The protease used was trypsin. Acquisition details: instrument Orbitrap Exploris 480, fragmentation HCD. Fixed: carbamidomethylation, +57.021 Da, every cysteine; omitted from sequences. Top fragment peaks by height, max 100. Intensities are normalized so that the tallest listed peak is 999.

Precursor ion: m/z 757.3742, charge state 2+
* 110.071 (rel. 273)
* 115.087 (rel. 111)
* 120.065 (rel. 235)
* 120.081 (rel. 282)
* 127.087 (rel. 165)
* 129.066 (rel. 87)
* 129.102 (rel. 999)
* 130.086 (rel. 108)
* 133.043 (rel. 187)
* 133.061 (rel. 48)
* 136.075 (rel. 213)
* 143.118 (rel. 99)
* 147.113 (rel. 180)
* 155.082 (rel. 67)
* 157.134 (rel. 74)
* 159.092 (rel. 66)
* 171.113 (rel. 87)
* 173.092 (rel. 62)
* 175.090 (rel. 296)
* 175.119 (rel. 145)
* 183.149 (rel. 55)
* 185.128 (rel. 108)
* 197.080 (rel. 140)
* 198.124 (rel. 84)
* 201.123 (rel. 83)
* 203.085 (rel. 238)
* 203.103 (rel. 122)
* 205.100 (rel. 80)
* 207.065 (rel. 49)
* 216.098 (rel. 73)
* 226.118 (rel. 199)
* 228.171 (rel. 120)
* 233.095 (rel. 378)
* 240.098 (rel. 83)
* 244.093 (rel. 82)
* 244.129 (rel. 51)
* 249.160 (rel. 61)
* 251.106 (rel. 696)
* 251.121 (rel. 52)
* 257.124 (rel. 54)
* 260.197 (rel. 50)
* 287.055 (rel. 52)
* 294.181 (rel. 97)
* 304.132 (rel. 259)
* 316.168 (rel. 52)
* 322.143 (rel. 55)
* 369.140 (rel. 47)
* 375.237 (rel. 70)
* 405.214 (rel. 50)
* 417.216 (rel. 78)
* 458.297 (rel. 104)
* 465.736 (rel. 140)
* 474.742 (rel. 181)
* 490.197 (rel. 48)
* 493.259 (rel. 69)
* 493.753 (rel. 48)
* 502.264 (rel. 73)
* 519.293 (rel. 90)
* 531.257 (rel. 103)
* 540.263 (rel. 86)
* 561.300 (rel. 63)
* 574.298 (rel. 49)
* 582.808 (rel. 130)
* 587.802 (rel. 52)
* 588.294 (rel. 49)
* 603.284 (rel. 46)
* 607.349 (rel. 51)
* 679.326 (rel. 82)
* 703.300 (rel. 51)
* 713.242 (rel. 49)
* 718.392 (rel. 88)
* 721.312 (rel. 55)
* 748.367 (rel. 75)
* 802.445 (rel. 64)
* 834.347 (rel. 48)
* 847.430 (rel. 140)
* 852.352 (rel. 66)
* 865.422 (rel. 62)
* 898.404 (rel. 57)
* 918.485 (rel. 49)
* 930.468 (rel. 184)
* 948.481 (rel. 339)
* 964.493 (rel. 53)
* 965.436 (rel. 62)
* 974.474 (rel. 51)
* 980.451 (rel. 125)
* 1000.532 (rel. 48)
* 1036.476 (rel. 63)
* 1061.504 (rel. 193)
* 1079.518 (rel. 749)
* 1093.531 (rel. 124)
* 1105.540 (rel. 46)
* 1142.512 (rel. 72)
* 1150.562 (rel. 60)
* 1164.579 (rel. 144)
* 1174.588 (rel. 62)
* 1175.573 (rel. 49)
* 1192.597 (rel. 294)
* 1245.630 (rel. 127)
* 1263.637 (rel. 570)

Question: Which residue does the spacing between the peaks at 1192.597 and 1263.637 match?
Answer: Subtraction gives 71.040, which matches the residue mass of alanine (A) (71.037).

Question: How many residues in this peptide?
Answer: The peptide is 13 residues long.

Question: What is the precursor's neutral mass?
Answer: 1512.734 Da, obtained as 2 × (m/z − 1.00728).

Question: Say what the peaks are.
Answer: 120.065 -> y1, 120.081 -> imm. F, 157.134 -> int LA-CO, 175.090 -> int AM-CO, 185.128 -> int LA, 203.085 -> int AM, 216.098 -> int SQ, 228.171 -> b2, 233.095 -> y2-H2O, 251.106 -> y2, 257.124 -> int QQ, 304.132 -> y3-H2O, 316.168 -> int MLA, 322.143 -> y3, 375.237 -> b3, 417.216 -> y4-H2O, 465.736 -> b8-H2O^2+, 474.742 -> b8^2+, 490.197 -> int QETM, 531.257 -> b9-H2O^2+, 540.263 -> b9^2+, 587.802 -> b10-H2O^2+, 588.294 -> b10-NH3^2+, 718.392 -> b6, 748.367 -> precursor-H2O^2+, 847.430 -> b7, 930.468 -> b8-H2O, 948.481 -> b8, 1061.504 -> b9-H2O, 1079.518 -> b9, 1174.588 -> b10-H2O, 1175.573 -> b10-NH3, 1192.597 -> b10, 1245.630 -> b11-H2O, 1263.637 -> b11

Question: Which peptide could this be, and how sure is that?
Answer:
  VKFSQQETMLAMT	confident, 98%

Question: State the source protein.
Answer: 11S globulin (BnaC08g43570D, A0A078FAN5, Brassica napus), residues 431 to 443; it is shared, with other genes numbering 1.

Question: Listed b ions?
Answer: b2, b3, b6, b7, b8, b9, b10 and b11.

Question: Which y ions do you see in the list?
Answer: y1, y2 and y3.

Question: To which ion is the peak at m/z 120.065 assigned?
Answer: mz=120.065; ion=y1; description=the last residue (T), charge 1+